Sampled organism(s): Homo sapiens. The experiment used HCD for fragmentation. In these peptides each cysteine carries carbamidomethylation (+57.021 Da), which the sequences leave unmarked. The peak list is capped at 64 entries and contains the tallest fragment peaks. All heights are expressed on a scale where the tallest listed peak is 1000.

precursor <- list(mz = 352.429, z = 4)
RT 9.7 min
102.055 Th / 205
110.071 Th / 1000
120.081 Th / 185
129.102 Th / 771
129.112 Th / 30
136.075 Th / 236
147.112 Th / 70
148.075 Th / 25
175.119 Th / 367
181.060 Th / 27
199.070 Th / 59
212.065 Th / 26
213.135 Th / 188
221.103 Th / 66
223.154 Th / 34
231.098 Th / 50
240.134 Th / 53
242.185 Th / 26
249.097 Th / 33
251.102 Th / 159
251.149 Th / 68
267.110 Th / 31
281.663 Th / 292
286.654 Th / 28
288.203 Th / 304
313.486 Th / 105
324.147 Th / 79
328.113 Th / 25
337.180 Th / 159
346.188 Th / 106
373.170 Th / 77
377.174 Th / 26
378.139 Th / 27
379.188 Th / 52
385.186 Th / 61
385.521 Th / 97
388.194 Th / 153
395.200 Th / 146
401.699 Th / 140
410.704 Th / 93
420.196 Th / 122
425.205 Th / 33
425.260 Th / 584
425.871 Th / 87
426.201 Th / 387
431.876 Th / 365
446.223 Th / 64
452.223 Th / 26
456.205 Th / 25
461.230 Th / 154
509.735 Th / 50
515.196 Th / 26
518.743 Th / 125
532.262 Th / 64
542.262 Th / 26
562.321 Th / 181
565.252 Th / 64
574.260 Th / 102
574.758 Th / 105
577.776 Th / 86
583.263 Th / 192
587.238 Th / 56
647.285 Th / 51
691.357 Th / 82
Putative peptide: IKEDTEEHHLR
Match probability: 99%
Formula: C59H95N19O21 | Monoisotopic mass: 1405.6950 Da | Intensity explained: 59% | Bond coverage: 10 of 10 | Precursor neutral mass: 1405.687 Da
Ions assigned: [(102.055, "imm E"), (110.071, "imm H"), (129.112, "imm R"), (175.119, "y1"), (213.135, "y3^2"), (223.154, "int(HL-CO)"), (231.098, "int(TE)"), (242.185, "b2"), (249.097, "int(EH-H2O)"), (251.149, "int(HL)"), (267.110, "int(EH)"), (281.663, "y4^2"), (288.203, "y2"), (337.180, "y5-H2O^2"), (346.188, "y5^2"), (373.170, "int(KED)"), (401.699, "y6-H2O^2"), (410.704, "y6^2"), (425.260, "y3"), (431.876, "y10^3"), (452.223, "y7-H2O^2"), (461.230, "y7^2"), (509.735, "y8-H2O^2"), (518.743, "y8^2"), (562.321, "y4"), (574.260, "y9-H2O^2"), (574.758, "y9-H2O^2 M+1"), (583.263, "y9^2"), (691.357, "y5")]